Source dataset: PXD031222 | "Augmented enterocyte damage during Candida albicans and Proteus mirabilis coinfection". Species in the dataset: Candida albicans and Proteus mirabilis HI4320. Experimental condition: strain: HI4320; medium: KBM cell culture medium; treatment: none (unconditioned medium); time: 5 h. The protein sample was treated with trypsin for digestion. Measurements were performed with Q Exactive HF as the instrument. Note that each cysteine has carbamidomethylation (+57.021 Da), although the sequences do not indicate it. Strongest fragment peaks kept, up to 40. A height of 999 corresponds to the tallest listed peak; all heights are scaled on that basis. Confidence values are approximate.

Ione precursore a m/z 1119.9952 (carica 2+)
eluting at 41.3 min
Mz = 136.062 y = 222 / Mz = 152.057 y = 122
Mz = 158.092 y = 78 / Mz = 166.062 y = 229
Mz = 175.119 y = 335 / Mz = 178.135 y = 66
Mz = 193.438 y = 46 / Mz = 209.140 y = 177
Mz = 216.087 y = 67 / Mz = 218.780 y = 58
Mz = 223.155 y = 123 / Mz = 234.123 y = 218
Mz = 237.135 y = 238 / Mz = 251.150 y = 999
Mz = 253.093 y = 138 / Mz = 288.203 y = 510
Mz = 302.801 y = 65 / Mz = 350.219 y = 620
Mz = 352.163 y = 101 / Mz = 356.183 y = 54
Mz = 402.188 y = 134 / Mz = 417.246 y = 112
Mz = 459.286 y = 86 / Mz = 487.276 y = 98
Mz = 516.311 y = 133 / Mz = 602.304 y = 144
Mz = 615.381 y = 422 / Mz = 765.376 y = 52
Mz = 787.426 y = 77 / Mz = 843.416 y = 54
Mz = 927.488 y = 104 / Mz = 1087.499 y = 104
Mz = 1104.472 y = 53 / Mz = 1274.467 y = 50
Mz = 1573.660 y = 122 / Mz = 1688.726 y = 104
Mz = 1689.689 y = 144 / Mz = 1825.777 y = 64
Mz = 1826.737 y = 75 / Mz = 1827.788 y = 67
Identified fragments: 175.119 [y1+], 288.203 [y2+], 417.246 [y3+], 516.311 [y4+], 615.381 [y5+], 787.426 [y7+], 251.150 [b2+], 350.219 [b3+], 487.276 [b4+], 602.304 [b5+], 158.092 [y1-NH3+], 927.488 [y9-CH4SO+], 1688.726 [y15-CH4SO+], 1825.777 [y16-CH4SO+], 223.155 [a2+], 209.140 [internal HV-CO], 237.135 [internal HV], 253.093 [internal HD], 352.163 [internal VHD]
Potential peptides:
1) LHVHDENNECGM[+15.9949]GDVVEIR	secure, 99%
Explained intensity: 69%
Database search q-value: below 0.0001
From protein: Small ribosomal subunit protein uS17 (rpsQ, B4F1J3)
Location: 44-62
Species: Proteus mirabilis
Observed mass: 2237.976 Da